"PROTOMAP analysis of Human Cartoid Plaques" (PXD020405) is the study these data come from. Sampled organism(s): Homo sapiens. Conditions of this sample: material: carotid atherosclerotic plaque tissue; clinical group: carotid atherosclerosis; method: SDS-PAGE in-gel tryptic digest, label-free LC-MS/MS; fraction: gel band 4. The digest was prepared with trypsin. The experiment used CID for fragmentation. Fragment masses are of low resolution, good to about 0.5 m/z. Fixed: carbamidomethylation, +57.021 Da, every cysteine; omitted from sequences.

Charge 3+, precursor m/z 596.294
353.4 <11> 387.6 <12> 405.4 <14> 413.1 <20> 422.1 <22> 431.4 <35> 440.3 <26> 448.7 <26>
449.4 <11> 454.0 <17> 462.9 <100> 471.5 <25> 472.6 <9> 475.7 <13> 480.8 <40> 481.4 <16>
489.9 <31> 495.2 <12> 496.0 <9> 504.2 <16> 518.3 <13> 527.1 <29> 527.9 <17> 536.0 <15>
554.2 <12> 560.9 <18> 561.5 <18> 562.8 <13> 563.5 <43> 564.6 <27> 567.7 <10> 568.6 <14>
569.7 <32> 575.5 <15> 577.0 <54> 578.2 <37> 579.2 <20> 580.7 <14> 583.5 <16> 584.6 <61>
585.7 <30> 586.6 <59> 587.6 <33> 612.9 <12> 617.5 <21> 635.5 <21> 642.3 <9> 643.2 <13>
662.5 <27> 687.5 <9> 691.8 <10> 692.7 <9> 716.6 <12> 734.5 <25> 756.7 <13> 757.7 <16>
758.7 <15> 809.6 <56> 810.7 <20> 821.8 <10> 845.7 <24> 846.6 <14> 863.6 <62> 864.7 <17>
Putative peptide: RGSIGEN[Ammonia-loss]QVEVMVEEK - uncertain, 45%; else RGSIGENQ[Ammonia-loss]VEVMVEEK - outside chance, 25%; else other - outside chance, 30%
Positional isomers that this scan does not fully resolve.
Precursor neutral mass: 1785.860 Da
Interpreted peaks (top candidate): 405.4 is y_3; 635.5 is y_5; 734.5 is y_6; 863.6 is y_7; 687.5 is y_12²⁺; 471.5 is b_5; 462.9 is b_9²⁺; 577.0 is b_11²⁺; 756.7 is b_14²⁺; 472.6 is b_5 isotope; 864.7 is y_7 isotope